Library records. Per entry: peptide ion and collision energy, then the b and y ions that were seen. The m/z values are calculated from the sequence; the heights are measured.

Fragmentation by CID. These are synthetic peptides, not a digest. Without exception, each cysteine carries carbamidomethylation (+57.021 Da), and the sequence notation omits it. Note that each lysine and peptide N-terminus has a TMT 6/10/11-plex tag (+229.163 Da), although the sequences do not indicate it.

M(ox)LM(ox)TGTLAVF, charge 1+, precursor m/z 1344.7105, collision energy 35
490.290 / 0.02 = b2+
637.325 / 0.03 = b3+
738.373 / 0.03 = b4+
795.394 / 0.03 = b5+
896.442 / 0.08 = b6+
968.512 / 0.01 = y9+
1009.526 / 0.28 = b7+
1080.563 / 0.46 = b8+
1179.631 / 1.00 = b9+

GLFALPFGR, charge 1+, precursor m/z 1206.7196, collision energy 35
400.276 / 0.10 = b2+
476.262 / 0.09 = y4+
547.344 / 0.37 = b3+
589.346 / 0.04 = y5+
618.381 / 0.82 = b4+
660.383 / 0.04 = y6+
731.465 / 1.00 = b5+
807.451 / 0.03 = y7+
828.518 / 0.03 = b6+
920.535 / 0.02 = y8+
975.586 / 0.12 = b7+
1032.608 / 0.17 = b8+

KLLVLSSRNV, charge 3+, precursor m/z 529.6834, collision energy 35
232.129 / 0.02 = y2+
294.218 / 0.32 = b1++
350.760 / 0.53 = b2++
407.302 / 1.00 = b3++
444.269 / 0.02 = y8++
456.836 / 0.93 = b4++
475.262 / 0.09 = y4+
500.811 / 0.02 = y9++
513.378 / 0.70 = b5++
556.894 / 0.35 = b6++
562.294 / 0.25 = y5+
587.428 / 0.04 = b1+
600.410 / 0.12 = b7++
675.378 / 0.51 = y6+
678.461 / 0.04 = b8++
700.512 / 0.04 = b2+
774.447 / 0.53 = y7+
813.596 / 0.04 = b3+
887.531 / 0.14 = y8+
912.665 / 0.02 = b4+
1000.615 / 0.09 = y9+

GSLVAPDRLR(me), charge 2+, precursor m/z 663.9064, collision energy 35
189.135 / 0.02 = y1+
287.192 / 0.03 = b1+
302.219 / 0.03 = y2+
371.222 / 0.01 = y6++
374.224 / 0.06 = b2+
458.320 / 0.63 = y3+
477.298 / 0.02 = y8++
487.308 / 0.16 = b3+
513.301 / 0.08 = b8++
569.843 / 0.25 = b9++
573.347 / 0.01 = y4+
586.376 / 0.42 = b4+
657.413 / 0.22 = b5+
670.399 / 0.02 = y5+
741.437 / 0.07 = y6+
840.505 / 0.03 = y7+
869.493 / 1.00 = b7+
953.589 / 0.02 = y8+
1025.594 / 0.08 = b8+
1040.621 / 0.01 = y9+
1138.678 / 0.21 = b9+

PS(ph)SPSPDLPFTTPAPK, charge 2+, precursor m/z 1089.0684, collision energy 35
376.276 / 0.18 = y1+
473.328 / 0.87 = y2+
494.221 / 0.09 = b2+
544.366 / 0.03 = y3+
581.253 / 0.10 = b3+
600.863 / 0.04 = y9++
641.418 / 0.85 = y4+
658.377 / 0.03 = y10++
678.306 / 0.07 = b4+
742.466 / 0.22 = y5+
765.338 / 0.06 = b5+
798.945 / 0.05 = y13++
842.461 / 0.04 = y14++
843.514 / 0.21 = y6+
862.391 / 0.07 = b6+
925.961 / 0.08 = y15++
977.418 / 0.83 = b7+
990.582 / 0.31 = y7+
1090.502 / 0.02 = b8+
1187.555 / 0.05 = b9+
1200.719 / 1.00 = y9+
1315.746 / 0.07 = y10+
1334.623 / 0.10 = b10+
1412.799 / 0.20 = y11+
1435.671 / 0.03 = b11+
1499.831 / 0.11 = y12+
1536.719 / 0.03 = b12+
1596.883 / 0.39 = y13+
1683.916 / 0.17 = y14+
1704.808 / 0.16 = b14+
1801.861 / 0.05 = b15+
1850.914 / 0.03 = y15+

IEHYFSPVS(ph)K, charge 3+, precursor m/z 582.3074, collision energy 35
272.141 / 0.02 = y2++
305.182 / 0.10 = b3++
321.675 / 0.43 = y3++
343.254 / 0.04 = b1+
370.201 / 0.57 = y4++
376.276 / 0.39 = y1+
386.713 / 0.38 = b4++
413.717 / 0.26 = y5++
460.247 / 0.46 = b5++
472.297 / 0.10 = b2+
487.251 / 0.05 = y6++
503.763 / 0.73 = b6++
543.274 / 1.00 = y2+
552.290 / 0.10 = b7++
568.783 / 0.13 = y7++
601.824 / 0.07 = b8++
609.356 / 0.37 = b3+
637.313 / 0.07 = y8++
642.343 / 0.18 = y3+
685.323 / 0.03 = b9++
701.834 / 0.03 = y9++
739.395 / 0.19 = y4+
772.419 / 0.16 = b4+
826.427 / 0.15 = y5+
919.488 / 0.18 = b5+
973.496 / 0.03 = y6+
1006.520 / 0.41 = b6+

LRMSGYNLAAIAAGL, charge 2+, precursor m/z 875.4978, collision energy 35
444.282 / 0.01 = y5+
515.319 / 0.01 = y6+
526.281 / 0.03 = b7++
582.823 / 0.09 = b8++
586.356 / 0.01 = y7+
618.342 / 0.24 = b9++
630.396 / 0.02 = b3+
653.861 / 0.80 = b10++
699.440 / 0.01 = y8+
704.374 / 1.00 = y14++
710.403 / 0.65 = b11++
717.428 / 0.02 = b4+
745.921 / 0.89 = b12++
774.449 / 0.03 = b5+
781.440 / 0.49 = b13++
809.950 / 0.42 = b14++
937.513 / 0.02 = b6+
1051.556 / 0.02 = b7+
1164.640 / 0.04 = b8+
1235.677 / 0.06 = b9+
1306.714 / 0.11 = b10+
1407.741 / 0.04 = y14+
1419.798 / 0.06 = b11+
1490.835 / 0.02 = b12+

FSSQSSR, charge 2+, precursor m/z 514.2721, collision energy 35
175.119 / 0.80 = y1+
239.124 / 0.04 = y4++
262.151 / 0.15 = y2+
282.640 / 0.01 = y5++
326.156 / 0.06 = y6++
349.183 / 0.32 = y3+
377.239 / 0.52 = b1+
464.271 / 0.59 = b2+
477.242 / 0.40 = y4+
551.303 / 0.23 = b3+
564.274 / 0.30 = y5+
651.306 / 1.00 = y6+
679.361 / 0.83 = b4+
766.393 / 0.93 = b5+
853.425 / 0.89 = b6+

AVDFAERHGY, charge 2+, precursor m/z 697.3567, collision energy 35
301.207 / 0.12 = b1+
376.162 / 0.13 = y3+
400.276 / 0.09 = b2+
497.723 / 0.02 = y8++
509.780 / 0.25 = b7++
515.303 / 1.00 = b3+
532.263 / 0.24 = y4+
547.257 / 0.07 = y9++
578.309 / 0.09 = b8++
606.820 / 0.97 = b9++
661.305 / 0.05 = y5+
662.371 / 0.07 = b4+
732.342 / 0.07 = y6+
733.408 / 0.11 = b5+
862.451 / 0.26 = b6+
879.411 / 0.93 = y7+
994.438 / 0.12 = y8+
1018.552 / 0.12 = b7+
1093.506 / 0.12 = y9+

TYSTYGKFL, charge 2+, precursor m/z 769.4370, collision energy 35
331.218 / 0.19 = b1+
494.281 / 0.14 = b2+
581.313 / 0.17 = b3+
630.355 / 1.00 = b7++
636.428 / 0.10 = y3+
682.361 / 0.24 = b4+
693.450 / 0.34 = y4+
703.890 / 0.99 = b8++
845.424 / 0.16 = b5+
856.513 / 0.23 = y5+
902.446 / 0.07 = b6+
957.561 / 0.21 = y6+
1044.593 / 0.37 = y7+
1207.656 / 0.29 = y8+

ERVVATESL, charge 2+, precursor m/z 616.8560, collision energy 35
219.134 / 0.10 = y2+
348.177 / 0.04 = y3+
357.229 / 0.08 = b4++
359.213 / 0.10 = b1+
392.748 / 0.14 = b5++
443.271 / 0.18 = b6++
449.224 / 0.02 = y4+
507.793 / 1.00 = b7++
515.314 / 0.10 = b2+
520.261 / 0.04 = y5+
551.309 / 0.73 = b8++
713.451 / 0.15 = b4+
784.488 / 0.15 = b5+
874.499 / 0.10 = y8+
885.536 / 0.10 = b6+
1014.578 / 0.27 = b7+
1101.610 / 0.05 = b8+